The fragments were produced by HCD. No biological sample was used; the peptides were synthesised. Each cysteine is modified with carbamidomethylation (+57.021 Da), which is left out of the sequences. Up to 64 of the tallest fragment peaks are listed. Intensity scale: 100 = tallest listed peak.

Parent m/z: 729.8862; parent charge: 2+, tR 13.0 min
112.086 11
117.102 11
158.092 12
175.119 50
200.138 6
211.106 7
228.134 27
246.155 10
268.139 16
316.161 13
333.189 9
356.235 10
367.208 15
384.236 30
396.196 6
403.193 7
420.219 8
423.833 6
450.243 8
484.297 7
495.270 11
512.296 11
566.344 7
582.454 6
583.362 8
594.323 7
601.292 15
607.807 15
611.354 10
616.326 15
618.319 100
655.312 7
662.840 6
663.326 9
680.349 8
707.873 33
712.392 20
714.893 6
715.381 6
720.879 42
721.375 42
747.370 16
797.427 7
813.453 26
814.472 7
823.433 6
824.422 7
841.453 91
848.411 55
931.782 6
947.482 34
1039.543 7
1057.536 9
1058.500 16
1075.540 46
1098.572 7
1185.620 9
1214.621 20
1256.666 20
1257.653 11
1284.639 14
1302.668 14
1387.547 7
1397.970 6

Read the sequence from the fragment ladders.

From precursor m/z 729.8862 and charge 2+, the neutral mass comes to 1457.758 Da.

y fragments, read from the C-terminus, starting with one water and one proton (19.018):
y1 175.119: +156.101 = R
y2 246.155: +71.036 = A
y3 333.189: +87.034 = S
y4 420.219: +87.030 = S
y6 618.319: +198.100 = maybe P + T; order not shown
y7 747.370: +129.051 = E
y8 848.411: +101.041 = T
y9 947.482: +99.071 = V
y10 1075.540: +128.058 = Q
Going from the last y ion to the whole peptide (MH+): 383.23 = an unread stretch

b ladder (N-terminus first), start = proton (1.007):
b2 228.134: +227.127 = maybe A + R, or L/I + N, or Q + V; order not shown
b3 384.236: +156.102 = R
b4 512.296: +128.060 = Q
b5 611.354: +99.058 = V
b7 841.453: +230.099 = maybe E + T, or M + V; order not shown
b9 1039.543: +198.090 = maybe P + T; order not shown
b? 1284.639: +245.096 = maybe M + N; order not shown
How far from the last b ion to MH+ minus water? 156.12 = R

Partial sequence: <gap 227.127>RQVTE<gap 198.090>SSAR.

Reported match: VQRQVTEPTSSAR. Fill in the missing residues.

227.127 Da is VQ, whose residues add up to 227.127.
198.090 Da is PT, whose residues add up to 198.100.
Peptide mass: 1457.759 Da (calculated).

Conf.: 99%
Ion assignments: 175.119 [y1], 246.155 [y2], 333.189 [y3], 420.219 [y4], 618.319 [y6], 747.370 [y7], 848.411 [y8], 947.482 [y9], 1075.540 [y10], 616.326 [y11^2], 680.349 [y12^2], 228.134 [b2], 384.236 [b3], 512.296 [b4], 611.354 [b5], 841.453 [b7], 1039.543 [b9], 1284.639 [b12], 158.092 [y1-NH3], 316.161 [y3-NH3], 403.193 [y4-NH3], 601.292 [y6-NH3], 1057.536 [y10-H2O], 1058.500 [y10-NH3], 1214.621 [y11-NH3], 607.807 [y11-NH3^2], 211.106 [b2-NH3], 367.208 [b3-NH3], 495.270 [b4-NH3], 823.433 [b7-H2O], 824.422 [b7-NH3], 200.138 [a2], 356.235 [a3], 484.297 [a4], 813.453 [a7], 1256.666 [a12], 720.879 [precursor-H2O^2], 721.375 [precursor-NH3^2], 112.086 [imm. R-NH3]